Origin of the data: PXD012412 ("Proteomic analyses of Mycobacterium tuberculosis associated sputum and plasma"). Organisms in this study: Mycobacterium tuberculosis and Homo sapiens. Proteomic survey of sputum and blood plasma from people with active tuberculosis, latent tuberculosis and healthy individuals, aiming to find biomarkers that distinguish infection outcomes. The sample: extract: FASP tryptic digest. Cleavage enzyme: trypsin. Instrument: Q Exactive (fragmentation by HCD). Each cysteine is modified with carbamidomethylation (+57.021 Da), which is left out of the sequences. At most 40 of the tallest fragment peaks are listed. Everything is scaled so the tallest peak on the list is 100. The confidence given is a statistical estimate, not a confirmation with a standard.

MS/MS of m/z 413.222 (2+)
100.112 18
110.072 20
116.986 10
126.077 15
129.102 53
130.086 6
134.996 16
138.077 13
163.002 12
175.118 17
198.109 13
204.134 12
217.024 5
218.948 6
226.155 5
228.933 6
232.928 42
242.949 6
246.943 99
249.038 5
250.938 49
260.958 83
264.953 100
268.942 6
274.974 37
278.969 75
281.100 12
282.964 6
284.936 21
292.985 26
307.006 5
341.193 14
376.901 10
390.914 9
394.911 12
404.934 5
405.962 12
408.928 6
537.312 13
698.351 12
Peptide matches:
* KCPVHGK | high
Modifications: only the fixed ones; Elemental formula: C35H60N12O9S; Theoretical neutral mass: 824.4327 Da; Intensity explained: 13%; Bonds covered: 3 of 6; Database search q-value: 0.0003; Taxon: Homo sapiens
Marked peaks: 110.072 (immonium H), 129.102 (y1-H2O), 130.086 (y1-NH3), 204.134 (y2), 341.193 (y3), 537.312 (y5)